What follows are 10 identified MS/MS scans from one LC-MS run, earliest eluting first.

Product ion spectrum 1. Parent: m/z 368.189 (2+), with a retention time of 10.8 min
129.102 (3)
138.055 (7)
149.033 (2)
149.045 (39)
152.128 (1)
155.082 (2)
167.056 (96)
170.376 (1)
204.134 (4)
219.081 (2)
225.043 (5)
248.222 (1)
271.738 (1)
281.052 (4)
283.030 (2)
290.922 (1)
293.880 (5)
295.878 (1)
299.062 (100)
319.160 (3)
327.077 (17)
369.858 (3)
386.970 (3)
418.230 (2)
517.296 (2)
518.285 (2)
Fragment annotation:
y2 +GK	204.134
y3 +D	319.160
y4 +V	418.230
y5 +V	517.296
b2 +AM(ox)	219.081
y1-H2O	129.102
b2-CH4SO	155.082
Shortlist:
  AM(ox)VVDGK	90%

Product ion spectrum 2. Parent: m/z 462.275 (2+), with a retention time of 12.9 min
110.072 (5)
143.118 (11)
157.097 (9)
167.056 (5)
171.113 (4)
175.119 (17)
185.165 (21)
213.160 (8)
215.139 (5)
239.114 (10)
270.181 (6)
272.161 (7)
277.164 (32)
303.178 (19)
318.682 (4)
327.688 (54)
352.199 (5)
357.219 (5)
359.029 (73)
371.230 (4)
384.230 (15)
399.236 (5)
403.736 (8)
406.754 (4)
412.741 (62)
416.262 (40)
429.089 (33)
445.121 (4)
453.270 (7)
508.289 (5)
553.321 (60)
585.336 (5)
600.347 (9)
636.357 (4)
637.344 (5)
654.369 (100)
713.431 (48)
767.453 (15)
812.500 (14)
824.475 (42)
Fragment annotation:
y1 +R	175.119
y2 +Q	303.178
y3 +I	416.262
y4 +H	553.321
y4(2+)	277.164
y5 +T	654.369
y5(2+)	327.688
y6 +I	767.453
y6(2+)	384.230
y7 +G	824.475
y7(2+)	412.741
b2 +VG	157.097
b3 +I	270.181
b4 +T	371.230
b5 +H	508.289
y3-NH3	399.236
y5-H2O	636.357
y5-NH3	637.344
y5-H2O(2+)	318.682
y7-H2O(2+)	403.736
p-H2O(2+)	453.270
int(GI-CO)	143.118
int(GI)	171.113
int(IT)	215.139
int(TH)	239.114
int(GIT)	272.161
int(ITH)	352.199
imm H	110.072
Shortlist:
  VGITHIQR	99%

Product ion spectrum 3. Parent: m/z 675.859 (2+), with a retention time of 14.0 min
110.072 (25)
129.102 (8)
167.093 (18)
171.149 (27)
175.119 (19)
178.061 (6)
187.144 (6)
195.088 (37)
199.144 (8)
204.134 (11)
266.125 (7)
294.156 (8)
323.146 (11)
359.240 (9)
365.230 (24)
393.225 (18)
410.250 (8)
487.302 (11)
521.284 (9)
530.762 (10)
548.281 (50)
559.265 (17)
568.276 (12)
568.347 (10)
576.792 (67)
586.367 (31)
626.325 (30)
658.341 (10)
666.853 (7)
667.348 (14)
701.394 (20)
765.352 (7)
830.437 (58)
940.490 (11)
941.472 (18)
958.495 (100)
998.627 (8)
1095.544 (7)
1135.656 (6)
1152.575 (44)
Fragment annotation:
y1 +R	175.119
y3 +AL	359.240
y4 +Q	487.302
y5 +V	586.367
y6 +D	701.394
y7 +E	830.437
y8 +Q	958.495
y9(2+) +H	548.281
y10 +G	1152.575
y10(2+)	576.792
y11(2+) +V	626.325
b2 +VV	199.144
b4 +GH	393.225
b5 +Q	521.284
b7 +ED	765.352
y8-H2O	940.490
y8-NH3	941.472
y10-NH3(2+)	568.276
a2	171.149
a4	365.230
p-H2O(2+)	666.853
p-NH3(2+)	667.348
int(GH-CO)	167.093
int(GH)	195.088
int(HQ)	266.125
int(VGH)	294.156
int(GHQ)	323.146
imm H	110.072
Shortlist:
  VVGHQEDVQALR	99%

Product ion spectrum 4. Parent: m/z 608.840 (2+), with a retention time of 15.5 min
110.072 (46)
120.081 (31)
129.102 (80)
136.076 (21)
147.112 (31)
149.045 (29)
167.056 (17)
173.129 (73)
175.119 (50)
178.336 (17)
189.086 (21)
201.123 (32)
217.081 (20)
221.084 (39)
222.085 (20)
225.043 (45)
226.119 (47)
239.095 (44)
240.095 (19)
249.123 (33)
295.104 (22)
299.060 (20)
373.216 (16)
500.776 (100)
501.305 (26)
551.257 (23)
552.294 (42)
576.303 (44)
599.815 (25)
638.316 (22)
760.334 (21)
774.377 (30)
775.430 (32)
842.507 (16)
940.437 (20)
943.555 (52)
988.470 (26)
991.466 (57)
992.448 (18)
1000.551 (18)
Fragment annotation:
y1 +R	175.119
y3 +PT	373.216
y4 +K	501.305
y7 +LLD	842.507
y8 +T	943.555
y9(2+) +C(cam)	552.294
Shortlist:
  IC(cam)TLLDKPTR	99%

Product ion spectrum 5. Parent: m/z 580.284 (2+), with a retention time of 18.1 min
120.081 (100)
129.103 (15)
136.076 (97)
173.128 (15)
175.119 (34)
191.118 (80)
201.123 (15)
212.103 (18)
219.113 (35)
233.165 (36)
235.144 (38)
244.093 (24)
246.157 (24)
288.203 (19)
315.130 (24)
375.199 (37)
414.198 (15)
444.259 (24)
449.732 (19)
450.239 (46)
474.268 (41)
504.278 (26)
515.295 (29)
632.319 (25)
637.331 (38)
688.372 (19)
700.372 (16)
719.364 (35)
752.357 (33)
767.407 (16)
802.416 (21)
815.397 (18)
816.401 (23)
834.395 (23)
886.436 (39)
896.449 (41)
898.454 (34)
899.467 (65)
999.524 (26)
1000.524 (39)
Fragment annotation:
y1 +R	175.119
y2 +I	288.203
y4 +SE	504.278
y6 +SQ	719.364
y7 +D	834.395
Shortlist:
  (pyro)-QLTDSQSEIR	90%

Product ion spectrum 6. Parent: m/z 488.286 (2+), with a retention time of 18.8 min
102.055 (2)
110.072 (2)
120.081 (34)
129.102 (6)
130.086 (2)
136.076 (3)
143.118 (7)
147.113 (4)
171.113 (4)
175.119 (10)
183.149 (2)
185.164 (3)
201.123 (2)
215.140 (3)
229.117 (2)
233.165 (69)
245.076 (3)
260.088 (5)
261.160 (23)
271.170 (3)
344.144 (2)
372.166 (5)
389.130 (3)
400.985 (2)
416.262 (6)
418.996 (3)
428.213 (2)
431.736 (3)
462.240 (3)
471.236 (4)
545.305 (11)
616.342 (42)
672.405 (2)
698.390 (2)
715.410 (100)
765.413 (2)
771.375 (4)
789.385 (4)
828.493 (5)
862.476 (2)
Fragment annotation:
y1 +R	175.119
y3 +QI	416.262
y4 +E	545.305
y5 +A	616.342
y6 +V	715.410
y7 +I	828.493
b2 +FI	261.160
y6-NH3	698.390
a2	233.165
int(VA-CO)	143.118
int(VA)	171.113
int(VAEQ)	428.213
imm E	102.055
imm F	120.081
Shortlist:
  FIVAEQIR	99%

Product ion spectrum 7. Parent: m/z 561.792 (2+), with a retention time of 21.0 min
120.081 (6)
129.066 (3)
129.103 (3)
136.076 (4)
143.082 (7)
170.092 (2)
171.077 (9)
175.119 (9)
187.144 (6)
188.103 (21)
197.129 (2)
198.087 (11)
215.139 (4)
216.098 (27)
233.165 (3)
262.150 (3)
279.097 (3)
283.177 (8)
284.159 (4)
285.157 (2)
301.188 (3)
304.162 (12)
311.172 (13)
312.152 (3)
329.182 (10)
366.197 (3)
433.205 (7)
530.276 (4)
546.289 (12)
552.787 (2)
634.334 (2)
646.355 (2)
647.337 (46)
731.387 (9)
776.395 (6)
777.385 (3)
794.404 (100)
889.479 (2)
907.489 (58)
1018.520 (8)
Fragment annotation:
y1 +R	175.119
y2 +E	304.162
y3 +E	433.205
y4 +L	546.289
y5 +T	647.337
y6 +F	794.404
y7 +L	907.489
b2 +NT	216.098
b3 +L	329.182
y6-H2O	776.395
y6-NH3	777.385
y7-H2O	889.479
b2-H2O	198.087
b3-H2O	311.172
b3-NH3	312.152
a2	188.103
a3	301.188
p-H2O(2+)	552.787
int(TL-CO)	187.144
int(TL-H2O)	197.129
int(TL)	215.139
imm F	120.081
Shortlist:
  NTLFTLEER	99%

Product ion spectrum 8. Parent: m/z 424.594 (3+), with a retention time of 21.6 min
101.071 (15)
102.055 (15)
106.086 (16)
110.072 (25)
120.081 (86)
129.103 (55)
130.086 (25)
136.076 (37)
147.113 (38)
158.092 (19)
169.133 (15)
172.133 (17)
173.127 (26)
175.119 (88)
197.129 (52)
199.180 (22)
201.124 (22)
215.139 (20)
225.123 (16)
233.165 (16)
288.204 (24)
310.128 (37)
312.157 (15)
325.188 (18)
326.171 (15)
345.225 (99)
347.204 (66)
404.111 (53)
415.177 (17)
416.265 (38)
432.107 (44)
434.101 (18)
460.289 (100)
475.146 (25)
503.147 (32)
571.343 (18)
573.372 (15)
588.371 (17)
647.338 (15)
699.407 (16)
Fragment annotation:
y1 +R	175.119
y3 +TA	347.204
y4 +L	460.289
y5 +I	573.372
b5	571.343
b6 +Q	699.407
y1-NH3	158.092
imm Q	101.071
Shortlist:
  KITLDQILTAR	99%

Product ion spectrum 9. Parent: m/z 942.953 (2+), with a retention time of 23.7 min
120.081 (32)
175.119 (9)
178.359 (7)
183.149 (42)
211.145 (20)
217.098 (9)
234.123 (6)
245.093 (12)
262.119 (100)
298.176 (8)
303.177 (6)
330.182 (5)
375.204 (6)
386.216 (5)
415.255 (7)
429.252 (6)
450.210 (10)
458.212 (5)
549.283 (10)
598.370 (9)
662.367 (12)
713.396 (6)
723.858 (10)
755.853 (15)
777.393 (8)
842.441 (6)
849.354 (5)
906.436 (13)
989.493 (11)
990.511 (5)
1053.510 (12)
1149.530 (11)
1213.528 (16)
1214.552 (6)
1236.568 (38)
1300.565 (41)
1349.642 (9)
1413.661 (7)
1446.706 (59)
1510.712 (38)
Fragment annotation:
y1 +R	175.119
y2 +Q	303.177
y3 +M(ox)	450.210
y4 +V	549.283
y5 +I	662.367
y6 +D	777.393
y7 +E	906.436
y8 +F	1053.510
y9 +C(cam)	1213.528
y10 +S	1300.565
y11 +I	1413.661
y12 +P	1510.712
y12(2+)	755.853
b2 +FN	262.119
b3 +I	375.204
y3-CH4SO	386.216
y5-CH4SO	598.370
y6-CH4SO	713.396
y7-CH4SO	842.441
y9-CH4SO	1149.530
y10-CH4SO	1236.568
y12-CH4SO	1446.706
y12-CH4SO(2+)	723.858
b2-NH3	245.093
a2	234.123
int(IP-CO)	183.149
int(IP)	211.145
int(PIS)	298.176
imm F	120.081
Shortlist:
  FNIPISC(cam)FEDIVM(ox)QR	99%

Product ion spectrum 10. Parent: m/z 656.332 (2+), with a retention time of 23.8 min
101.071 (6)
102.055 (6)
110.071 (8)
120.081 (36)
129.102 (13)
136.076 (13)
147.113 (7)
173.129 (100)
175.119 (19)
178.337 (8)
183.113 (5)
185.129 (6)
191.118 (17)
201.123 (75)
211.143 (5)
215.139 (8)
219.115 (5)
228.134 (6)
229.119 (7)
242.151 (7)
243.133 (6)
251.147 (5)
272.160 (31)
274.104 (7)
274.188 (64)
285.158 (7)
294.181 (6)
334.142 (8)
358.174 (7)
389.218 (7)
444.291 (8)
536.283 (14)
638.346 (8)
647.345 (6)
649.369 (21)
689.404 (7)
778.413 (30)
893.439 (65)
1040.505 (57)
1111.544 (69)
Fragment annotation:
y1 +R	175.119
y2 +V	274.188
y3 +D	389.218
y4 +F	536.283
y5 +L	649.369
y6 +E	778.413
y7 +D	893.439
y8 +F	1040.505
y9 +A	1111.544
b2 +SL	201.123
b3 +A	272.160
b2-H2O	183.113
a2	173.129
int(LA)	185.129
int(AF-CO)	191.118
int(EL-CO)	215.139
int(AF)	219.115
int(EL)	243.133
int(AFD)	334.142
imm E	102.055
imm F	120.081
Shortlist:
  SLAFDELFDVR	99%

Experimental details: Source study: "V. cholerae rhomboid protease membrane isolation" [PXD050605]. The sample originates from Vibrio cholerae O1 biovar El Tor str. N16961. Sample conditions: strain: N16961; material: membrane fraction; fraction: gel band 10. The protease used was trypsin. Instrument | Orbitrap Fusion Lumos.